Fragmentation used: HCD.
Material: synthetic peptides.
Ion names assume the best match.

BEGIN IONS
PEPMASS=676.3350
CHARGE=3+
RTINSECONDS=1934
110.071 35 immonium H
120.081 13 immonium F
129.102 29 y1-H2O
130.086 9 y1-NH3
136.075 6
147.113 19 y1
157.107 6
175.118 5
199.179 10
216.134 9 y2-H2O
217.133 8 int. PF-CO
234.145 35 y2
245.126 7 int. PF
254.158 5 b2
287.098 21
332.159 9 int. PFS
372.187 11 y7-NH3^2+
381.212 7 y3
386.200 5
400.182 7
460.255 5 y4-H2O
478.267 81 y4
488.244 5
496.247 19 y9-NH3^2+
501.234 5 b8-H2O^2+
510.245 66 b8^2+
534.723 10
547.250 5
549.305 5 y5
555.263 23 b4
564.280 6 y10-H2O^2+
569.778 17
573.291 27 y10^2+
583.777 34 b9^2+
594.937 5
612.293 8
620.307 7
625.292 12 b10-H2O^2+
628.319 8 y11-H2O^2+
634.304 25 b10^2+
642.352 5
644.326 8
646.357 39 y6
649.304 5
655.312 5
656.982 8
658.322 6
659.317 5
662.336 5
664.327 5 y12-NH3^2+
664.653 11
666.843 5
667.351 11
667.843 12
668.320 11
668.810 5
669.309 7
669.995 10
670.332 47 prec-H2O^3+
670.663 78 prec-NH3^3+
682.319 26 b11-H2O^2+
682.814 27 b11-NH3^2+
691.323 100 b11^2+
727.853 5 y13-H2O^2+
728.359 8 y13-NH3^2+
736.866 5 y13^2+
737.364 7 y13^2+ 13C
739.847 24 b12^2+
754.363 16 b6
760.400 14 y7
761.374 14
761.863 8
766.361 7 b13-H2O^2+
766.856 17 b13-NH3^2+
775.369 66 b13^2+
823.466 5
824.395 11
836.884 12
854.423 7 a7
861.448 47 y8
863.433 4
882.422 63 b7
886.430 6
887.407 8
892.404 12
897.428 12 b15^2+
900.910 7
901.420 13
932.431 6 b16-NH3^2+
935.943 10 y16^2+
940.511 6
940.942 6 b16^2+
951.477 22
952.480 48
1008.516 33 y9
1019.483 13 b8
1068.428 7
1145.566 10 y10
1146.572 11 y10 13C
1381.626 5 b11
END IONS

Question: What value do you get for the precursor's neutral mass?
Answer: 2025.983 Da, i.e. (m/z − 1.00728) × 3.

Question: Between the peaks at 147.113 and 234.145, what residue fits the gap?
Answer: Peak-to-peak difference 87.032; matches serine (S), residue mass 87.032.

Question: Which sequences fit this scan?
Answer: RPWDQAQHFTNPAPFSK
Assignment confidence: secure, 99%

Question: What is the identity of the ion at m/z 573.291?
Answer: The peak at m/z 573.291 comes from y10^2+, that is, the last 10 residues (HFTNPAPFSK), charge 2+.

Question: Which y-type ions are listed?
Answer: y1, y2, y3, y4, y5, y6, y7, y8, y9, y10, y13 and y16.

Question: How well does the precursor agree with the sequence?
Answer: theoretical_mz=676.3343; error=+1.1 ppm.